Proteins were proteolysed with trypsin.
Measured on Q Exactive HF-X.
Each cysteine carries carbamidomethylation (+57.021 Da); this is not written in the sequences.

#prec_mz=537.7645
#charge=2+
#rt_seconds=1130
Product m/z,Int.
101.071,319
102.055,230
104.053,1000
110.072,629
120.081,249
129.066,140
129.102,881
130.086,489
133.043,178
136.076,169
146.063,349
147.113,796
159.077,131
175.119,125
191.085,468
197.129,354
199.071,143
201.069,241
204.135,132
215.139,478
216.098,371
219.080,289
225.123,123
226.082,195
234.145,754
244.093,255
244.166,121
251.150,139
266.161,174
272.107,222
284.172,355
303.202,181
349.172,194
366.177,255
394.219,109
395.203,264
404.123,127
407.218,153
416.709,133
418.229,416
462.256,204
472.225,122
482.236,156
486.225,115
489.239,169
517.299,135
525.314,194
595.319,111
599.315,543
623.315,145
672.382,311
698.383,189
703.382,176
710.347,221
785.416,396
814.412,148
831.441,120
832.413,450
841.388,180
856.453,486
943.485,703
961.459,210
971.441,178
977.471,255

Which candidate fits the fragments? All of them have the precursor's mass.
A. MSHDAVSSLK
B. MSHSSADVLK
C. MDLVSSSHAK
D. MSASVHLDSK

Answer: D
b and y ions that find a matching peak: 4 for A, 4 for B, 2 for C and 11 for D.

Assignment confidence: very strong
Matched peaks: 104.053 immonium M; 110.072 immonium H; 129.102 y1-H2O; 130.086 y1-NH3; 147.113 y1; 159.077 SA internal; 191.085 a2; 201.069 b2-H2O; 219.080 b2; 234.145 y2; 251.150 HL internal; 272.107 b3-H2O; 349.172 y3; 366.177 HLD internal; 395.203 ASVH internal; 462.256 y4; 599.315 y5; 698.383 y6; 785.416 y7; 841.388 b8; 856.453 y8; 943.485 y9